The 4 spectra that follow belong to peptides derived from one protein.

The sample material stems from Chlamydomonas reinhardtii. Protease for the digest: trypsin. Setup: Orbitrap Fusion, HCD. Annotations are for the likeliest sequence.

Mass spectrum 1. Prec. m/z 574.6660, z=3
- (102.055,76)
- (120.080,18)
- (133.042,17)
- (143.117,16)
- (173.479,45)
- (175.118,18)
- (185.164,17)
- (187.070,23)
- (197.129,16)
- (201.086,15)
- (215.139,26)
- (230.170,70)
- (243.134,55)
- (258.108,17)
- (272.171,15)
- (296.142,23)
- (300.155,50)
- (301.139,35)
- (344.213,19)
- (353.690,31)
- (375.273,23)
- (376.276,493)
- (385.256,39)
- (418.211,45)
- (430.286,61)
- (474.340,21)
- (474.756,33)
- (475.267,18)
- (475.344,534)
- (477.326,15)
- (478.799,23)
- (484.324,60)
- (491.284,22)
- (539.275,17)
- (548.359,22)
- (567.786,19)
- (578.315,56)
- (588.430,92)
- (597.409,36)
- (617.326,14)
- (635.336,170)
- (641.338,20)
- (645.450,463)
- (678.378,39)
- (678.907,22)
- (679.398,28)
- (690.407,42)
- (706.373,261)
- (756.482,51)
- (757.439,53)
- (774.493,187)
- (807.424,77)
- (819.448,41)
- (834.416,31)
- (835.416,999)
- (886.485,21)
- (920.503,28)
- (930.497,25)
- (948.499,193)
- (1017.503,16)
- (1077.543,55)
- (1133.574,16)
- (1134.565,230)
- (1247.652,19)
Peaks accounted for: {"376.276": "y1", "475.344": "y2", "588.430": "y3", "645.450": "y4", "774.493": "y5", "344.213": "b1", "491.284": "b2", "578.315": "b3", "635.336": "b4", "706.373": "b5", "835.416": "b6", "948.499": "b7", "1077.543": "b8", "1134.565": "b9", "1247.652": "b10", "756.482": "y5-H2O", "617.326": "b4-H2O", "930.497": "b7-H2O", "678.378": "a5", "807.424": "a6", "920.503": "a7", "187.070": "EG internal", "201.086": "AE internal", "215.139": "EI-CO internal", "243.134": "EI internal", "258.108": "GAE internal", "300.155": "IEG internal", "102.055": "E immonium", "120.080": "F immonium", "230.170": "whole tag"}
Possible identities:
1) (+229.16)-NFSGAEIEGLVK(+229.16), probability 99%

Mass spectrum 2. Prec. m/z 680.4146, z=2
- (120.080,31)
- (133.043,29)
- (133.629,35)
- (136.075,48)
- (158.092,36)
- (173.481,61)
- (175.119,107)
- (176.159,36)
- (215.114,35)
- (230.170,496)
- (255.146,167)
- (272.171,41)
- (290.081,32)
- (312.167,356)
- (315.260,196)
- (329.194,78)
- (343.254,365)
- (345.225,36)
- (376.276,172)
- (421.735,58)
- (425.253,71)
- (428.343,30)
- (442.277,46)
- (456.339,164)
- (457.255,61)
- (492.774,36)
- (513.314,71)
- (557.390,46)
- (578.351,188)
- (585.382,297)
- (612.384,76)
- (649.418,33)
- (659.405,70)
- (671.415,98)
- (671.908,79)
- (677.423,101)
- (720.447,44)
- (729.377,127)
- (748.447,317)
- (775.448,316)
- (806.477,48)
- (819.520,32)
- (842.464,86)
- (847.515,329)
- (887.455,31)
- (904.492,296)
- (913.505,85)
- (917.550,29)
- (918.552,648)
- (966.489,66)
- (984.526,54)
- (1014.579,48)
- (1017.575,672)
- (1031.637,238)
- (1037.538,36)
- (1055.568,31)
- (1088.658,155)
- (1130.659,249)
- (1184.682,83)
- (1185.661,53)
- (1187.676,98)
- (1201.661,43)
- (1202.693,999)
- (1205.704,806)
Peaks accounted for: {"175.119": "y1", "272.171": "y2", "329.194": "y3", "442.277": "y4", "513.314": "y5", "612.384": "y6", "775.448": "y7", "904.492": "y8", "1017.575": "y9", "343.254": "b1", "456.339": "b2", "585.382": "b3", "748.447": "b4", "847.515": "b5", "918.552": "b6", "1031.637": "b7", "1088.658": "b8", "158.092": "y1-NH3", "255.146": "y2-NH3", "312.167": "y3-NH3", "425.253": "y4-NH3", "887.455": "y8-NH3", "315.260": "a1", "428.343": "a2", "557.390": "a3", "720.447": "a4", "819.520": "a5", "671.415": "precursor-H2O^2", "671.908": "precursor-NH3^2", "136.075": "Y immonium", "230.170": "whole tag"}
Possible identities:
1) (+229.16)-LLEYVAIGPR, probability 99%

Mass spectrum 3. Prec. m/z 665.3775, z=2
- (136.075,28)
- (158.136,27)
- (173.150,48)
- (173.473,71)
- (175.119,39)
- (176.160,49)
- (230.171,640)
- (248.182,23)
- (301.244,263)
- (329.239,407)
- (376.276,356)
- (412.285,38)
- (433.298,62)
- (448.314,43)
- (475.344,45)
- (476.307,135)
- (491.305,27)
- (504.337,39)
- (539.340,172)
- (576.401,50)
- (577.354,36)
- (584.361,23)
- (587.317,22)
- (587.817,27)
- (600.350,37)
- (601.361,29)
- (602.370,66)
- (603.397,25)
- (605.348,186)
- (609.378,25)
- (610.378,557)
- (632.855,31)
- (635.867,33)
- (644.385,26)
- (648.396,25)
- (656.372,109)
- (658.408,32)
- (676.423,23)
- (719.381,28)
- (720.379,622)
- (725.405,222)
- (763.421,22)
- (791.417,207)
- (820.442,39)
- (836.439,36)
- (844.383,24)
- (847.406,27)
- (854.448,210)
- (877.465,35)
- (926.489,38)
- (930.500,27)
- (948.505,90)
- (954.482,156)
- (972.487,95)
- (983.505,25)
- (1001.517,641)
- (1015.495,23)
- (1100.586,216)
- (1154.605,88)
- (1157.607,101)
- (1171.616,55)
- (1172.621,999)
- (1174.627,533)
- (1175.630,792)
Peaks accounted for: {"376.276": "y1", "539.340": "y2", "610.378": "y3", "725.405": "y4", "854.448": "y5", "1001.517": "y6", "329.239": "b1", "476.307": "b2", "605.348": "b3", "720.379": "b4", "791.417": "b5", "954.482": "b6", "836.439": "y5-H2O", "983.505": "y6-H2O", "301.244": "a1", "448.314": "a2", "577.354": "a3", "763.421": "a5", "926.489": "a6", "656.372": "precursor-H2O^2", "136.075": "Y immonium", "230.171": "whole tag"}
Possible identities:
1) (+229.16)-VFEDAYK(+229.16), probability 99%

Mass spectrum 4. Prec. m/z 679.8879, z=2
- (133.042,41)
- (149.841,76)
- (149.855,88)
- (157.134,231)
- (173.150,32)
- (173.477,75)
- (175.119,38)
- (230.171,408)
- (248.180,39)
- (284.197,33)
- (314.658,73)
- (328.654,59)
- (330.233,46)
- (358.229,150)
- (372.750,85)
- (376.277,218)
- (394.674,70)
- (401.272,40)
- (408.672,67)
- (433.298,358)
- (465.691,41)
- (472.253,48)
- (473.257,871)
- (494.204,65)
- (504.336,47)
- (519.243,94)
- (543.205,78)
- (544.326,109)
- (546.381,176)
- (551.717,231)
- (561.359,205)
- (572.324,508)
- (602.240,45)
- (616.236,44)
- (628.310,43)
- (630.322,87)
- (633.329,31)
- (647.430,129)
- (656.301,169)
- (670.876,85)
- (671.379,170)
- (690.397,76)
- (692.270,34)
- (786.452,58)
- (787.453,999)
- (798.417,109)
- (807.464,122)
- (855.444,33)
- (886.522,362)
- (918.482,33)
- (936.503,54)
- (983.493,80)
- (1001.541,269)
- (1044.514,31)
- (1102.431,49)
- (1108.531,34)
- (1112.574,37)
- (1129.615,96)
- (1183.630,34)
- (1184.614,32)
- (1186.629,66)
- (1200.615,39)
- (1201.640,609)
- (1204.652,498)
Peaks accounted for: {"376.277": "y1", "504.336": "y2", "561.359": "y3", "690.397": "y4", "787.453": "y5", "886.522": "y6", "1001.541": "y7", "358.229": "b1", "473.257": "b2", "572.324": "b3", "798.417": "b5", "855.444": "b6", "983.493": "b7", "330.233": "a1", "544.326": "a3", "670.876": "precursor-H2O^2", "671.379": "precursor-NH3^2", "230.171": "whole tag"}
Possible identities:
1) (+229.16)-QDVPEGQK(+229.16), probability 99%

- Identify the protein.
  Vesicle-fusing ATPase (CHLRE_10g461250v5, A8I175).

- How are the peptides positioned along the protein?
  NFSGAEIEGLVK (417-428), VFEDAYK (567-573), LLEYVAIGPR (587-596), QDVPEGQK (698-705).

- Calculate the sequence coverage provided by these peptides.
  37 of 719 residues (5%).